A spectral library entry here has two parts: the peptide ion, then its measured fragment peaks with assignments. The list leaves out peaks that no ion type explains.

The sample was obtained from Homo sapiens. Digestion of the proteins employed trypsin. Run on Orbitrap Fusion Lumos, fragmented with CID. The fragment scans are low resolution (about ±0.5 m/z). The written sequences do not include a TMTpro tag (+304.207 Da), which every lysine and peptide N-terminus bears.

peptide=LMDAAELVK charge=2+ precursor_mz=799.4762
418.39  224 "b1+"
451.37  1000 "y1+"
550.46  242 "y2+"
663.48  355 "y3+"
664.41  602 "b3+"
790.45  872 "parent-H2O++"
863.60  216 "y5+"
934.61  397 "y6+"
935.52  431 "b6+"
1048.57  393 "b7+"
1049.60  304 "y7+"
1147.59  528 "b8+"
1148.57  172 "b8+ M+1"
1180.69  348 "y8+"
Confidence: almost certain, 99%

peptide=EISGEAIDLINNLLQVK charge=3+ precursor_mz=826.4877
451.39  509 "y1+"
452.36  106 "y1+ M+1"
550.48  229 "y2+"
551.52  83 "y2+ M+1"
560.38  32 "b8++"
661.52  31 "y3-NH3+"
678.52  155 "y3+"
679.56  60 "y3+ M+1"
787.68  129 "b12++"
791.59  137 "y4+"
792.64  58 "y4+ M+1"
843.93  176 "b13++"
904.71  61 "y5+"
1004.60  53 "b7+"
1014.50  1000 "b16++"
1018.69  38 "y6+"
1119.57  32 "b8+"
1232.74  34 "b9+"
1345.78  59 "b10+"
1346.79  57 "b10+ M+1"
Confidence: almost certain, 99%